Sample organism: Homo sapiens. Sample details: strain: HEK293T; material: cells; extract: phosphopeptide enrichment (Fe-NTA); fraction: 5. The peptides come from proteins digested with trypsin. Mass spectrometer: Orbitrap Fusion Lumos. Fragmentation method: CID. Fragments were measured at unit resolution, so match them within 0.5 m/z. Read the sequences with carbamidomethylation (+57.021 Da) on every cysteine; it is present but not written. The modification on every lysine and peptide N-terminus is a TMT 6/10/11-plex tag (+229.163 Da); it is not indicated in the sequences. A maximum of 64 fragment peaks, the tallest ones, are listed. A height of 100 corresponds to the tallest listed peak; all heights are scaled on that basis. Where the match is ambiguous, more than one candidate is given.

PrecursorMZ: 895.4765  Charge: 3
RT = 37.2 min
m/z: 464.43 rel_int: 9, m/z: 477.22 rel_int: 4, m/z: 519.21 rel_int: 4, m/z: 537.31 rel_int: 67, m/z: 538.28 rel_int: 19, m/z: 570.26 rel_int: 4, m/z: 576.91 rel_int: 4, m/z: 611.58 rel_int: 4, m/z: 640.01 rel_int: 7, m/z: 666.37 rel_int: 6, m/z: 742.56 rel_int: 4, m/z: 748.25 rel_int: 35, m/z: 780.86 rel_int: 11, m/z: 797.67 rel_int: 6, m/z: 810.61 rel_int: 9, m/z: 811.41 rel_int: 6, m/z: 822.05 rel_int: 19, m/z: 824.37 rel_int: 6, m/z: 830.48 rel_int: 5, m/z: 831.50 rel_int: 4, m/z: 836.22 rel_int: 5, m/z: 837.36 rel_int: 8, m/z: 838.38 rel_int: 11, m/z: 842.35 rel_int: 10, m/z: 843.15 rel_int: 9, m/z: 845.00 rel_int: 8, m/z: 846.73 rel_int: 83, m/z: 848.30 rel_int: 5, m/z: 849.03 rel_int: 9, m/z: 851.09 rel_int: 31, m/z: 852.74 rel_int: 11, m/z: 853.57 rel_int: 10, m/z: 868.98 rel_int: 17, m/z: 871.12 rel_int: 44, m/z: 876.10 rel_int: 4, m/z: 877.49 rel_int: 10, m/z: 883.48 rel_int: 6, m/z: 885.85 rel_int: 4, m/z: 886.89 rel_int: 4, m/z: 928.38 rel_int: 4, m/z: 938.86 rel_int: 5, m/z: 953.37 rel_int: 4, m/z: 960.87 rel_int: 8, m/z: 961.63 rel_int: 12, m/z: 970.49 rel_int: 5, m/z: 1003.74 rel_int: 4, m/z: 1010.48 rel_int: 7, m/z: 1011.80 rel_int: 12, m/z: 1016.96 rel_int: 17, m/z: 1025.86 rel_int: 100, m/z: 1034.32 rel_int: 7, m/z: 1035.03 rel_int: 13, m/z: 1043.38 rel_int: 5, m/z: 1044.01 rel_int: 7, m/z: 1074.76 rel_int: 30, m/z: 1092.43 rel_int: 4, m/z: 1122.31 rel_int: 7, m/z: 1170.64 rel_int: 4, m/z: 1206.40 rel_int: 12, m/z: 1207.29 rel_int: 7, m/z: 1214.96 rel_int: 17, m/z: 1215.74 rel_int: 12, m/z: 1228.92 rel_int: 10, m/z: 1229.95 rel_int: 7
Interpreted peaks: y5 = 537.31 | y6 = 666.37 | y19 2+ = 1170.64 | y19 3+ = 780.86 | b15 2+ = 1074.76 | y9-H3PO4 2+ = 611.58 | y10-H3PO4 2+ = 640.01 | y17-H2O 2+ = 1035.03 | y19-H3PO4 3+ = 748.25 | b15-H3PO4 2+ = 1025.86 | a3 = 570.26 | y13 2+ or y14-H3PO4 2+ = 838.38 | y5 iso1 = 538.28
Candidate: DRPVSQPSLVGS[+79.9663]KEEPPPAR (prob. 0.90)
PTMs: phosphorylation on S12 | Theoretical neutral mass: 2683.4100 Da | Error: -0.9 ppm | Matched intensity: 37% | Cleavages seen: 3 of 19 | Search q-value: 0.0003 | From protein: Serine/threonine-protein kinase WNK1 (WNK1, Q9H4A3) | Observed mass: 2683.408 Da